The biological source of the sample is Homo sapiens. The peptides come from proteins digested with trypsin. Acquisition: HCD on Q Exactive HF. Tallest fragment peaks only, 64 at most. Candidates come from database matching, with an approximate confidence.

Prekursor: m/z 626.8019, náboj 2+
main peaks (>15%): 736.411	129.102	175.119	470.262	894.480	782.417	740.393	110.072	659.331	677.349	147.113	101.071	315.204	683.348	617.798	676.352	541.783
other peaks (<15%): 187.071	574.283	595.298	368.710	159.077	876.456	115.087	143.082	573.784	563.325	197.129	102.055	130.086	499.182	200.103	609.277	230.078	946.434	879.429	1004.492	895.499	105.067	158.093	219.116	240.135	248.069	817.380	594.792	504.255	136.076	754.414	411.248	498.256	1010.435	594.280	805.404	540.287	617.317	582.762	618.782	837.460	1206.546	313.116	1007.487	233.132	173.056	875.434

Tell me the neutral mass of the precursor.
Take the m/z, subtract 1.00728, multiply what remains by 2, and you get 1251.589 Da.

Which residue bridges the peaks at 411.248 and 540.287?
The distance between the peaks is 129.039, which fits the residue mass of glutamate (E), 129.043.

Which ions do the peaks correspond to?
ion	m/z
y1+ +R	175.12
y3+ +HV	411.25
y4+ +E	540.29
y6+ +PV	736.41
y6++	368.71
y7+ +T	837.46
y8+ +G	894.48
b2+ +GD	173.06
b3+ +G	230.08
y1-NH3+	158.09
b6-H2O+	499.18
precursor-H2O++	617.80
imm(E)	102.06
imm(H)	110.07

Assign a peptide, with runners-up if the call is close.
GDGEGTPVEHVR
Confidence: 0.99
Other contenders: none